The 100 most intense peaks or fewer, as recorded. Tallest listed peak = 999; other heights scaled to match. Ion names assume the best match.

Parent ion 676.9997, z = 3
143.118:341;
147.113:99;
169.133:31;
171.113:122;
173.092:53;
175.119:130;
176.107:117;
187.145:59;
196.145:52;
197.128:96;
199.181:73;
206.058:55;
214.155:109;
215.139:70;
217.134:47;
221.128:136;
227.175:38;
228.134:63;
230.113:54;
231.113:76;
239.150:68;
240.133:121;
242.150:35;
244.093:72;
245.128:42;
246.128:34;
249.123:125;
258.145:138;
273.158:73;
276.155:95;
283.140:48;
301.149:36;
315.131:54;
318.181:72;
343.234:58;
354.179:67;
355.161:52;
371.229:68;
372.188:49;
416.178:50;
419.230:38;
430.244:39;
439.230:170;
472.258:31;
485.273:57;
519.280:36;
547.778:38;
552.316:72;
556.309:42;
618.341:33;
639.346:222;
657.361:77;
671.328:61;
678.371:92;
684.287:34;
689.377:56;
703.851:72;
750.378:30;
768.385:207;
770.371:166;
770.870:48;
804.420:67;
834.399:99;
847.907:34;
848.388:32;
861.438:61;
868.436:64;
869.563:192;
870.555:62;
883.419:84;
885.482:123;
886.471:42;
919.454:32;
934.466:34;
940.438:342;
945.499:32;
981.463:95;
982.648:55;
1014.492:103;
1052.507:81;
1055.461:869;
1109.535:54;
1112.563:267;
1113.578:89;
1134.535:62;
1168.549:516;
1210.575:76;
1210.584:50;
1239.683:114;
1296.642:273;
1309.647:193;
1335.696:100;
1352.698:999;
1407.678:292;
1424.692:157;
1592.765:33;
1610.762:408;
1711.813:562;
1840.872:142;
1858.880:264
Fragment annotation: y1 +R = 175.119, y3 +YT = 439.230, y4 +I = 552.316, y5 +S = 639.346, y6 +E = 768.385, y7 +D = 883.419, y8 +G = 940.438, y9 +N[Deamidated] = 1055.461, y10 +L = 1168.549, y11 +K = 1296.642, y12 +Q = 1424.692, y13++ +D = 770.371, y14 +A = 1610.762, y15 +T = 1711.813, y16 +F = 1858.880, b2 +GL = 171.113, b3 +F = 318.181, b4 +T = 419.230, b8 = 861.438, y6-H2O = 750.378, y12-NH3 = 1407.678, y12-H2O++ = 703.851, y14-H2O = 1592.765, y16-H2O = 1840.872, b5-H2O = 472.258, a2 = 143.118, p-NH3+++ = 671.328, internal TA = 173.092, internal FT-CO = 221.128, internal FT-H2O = 231.113, internal DQ = 244.093, internal FT = 249.123, internal ADQ = 315.131, internal DQK = 372.188, internal TADQ = 416.178, internal DQKL = 485.273, y13++ 13C = 770.870
Peptide call: GLFTADQKLN[Deamidated]GDESIYTR (very high, 99%)
PTMs: deamidation on N10 | Chemical formula: C88H137N23O32 | Calculated mass: 2027.9800 Da | Matched intensity: 54% | Bonds covered: 15 of 17 | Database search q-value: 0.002 | Organism: Nematostella vectensis | Order not shown by the fragments: G1-L2, Y16-T17

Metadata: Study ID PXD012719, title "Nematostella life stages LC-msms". Source species: Nematostella vectensis. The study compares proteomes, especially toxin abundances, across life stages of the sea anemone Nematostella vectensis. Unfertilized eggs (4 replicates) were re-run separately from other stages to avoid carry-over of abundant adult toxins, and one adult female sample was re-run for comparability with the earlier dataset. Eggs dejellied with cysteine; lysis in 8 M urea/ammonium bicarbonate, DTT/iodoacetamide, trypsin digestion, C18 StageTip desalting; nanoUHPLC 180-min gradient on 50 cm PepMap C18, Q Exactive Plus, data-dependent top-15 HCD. Protease for the digest: trypsin. The software merged each recognised isotope cluster into one peak at charge 1.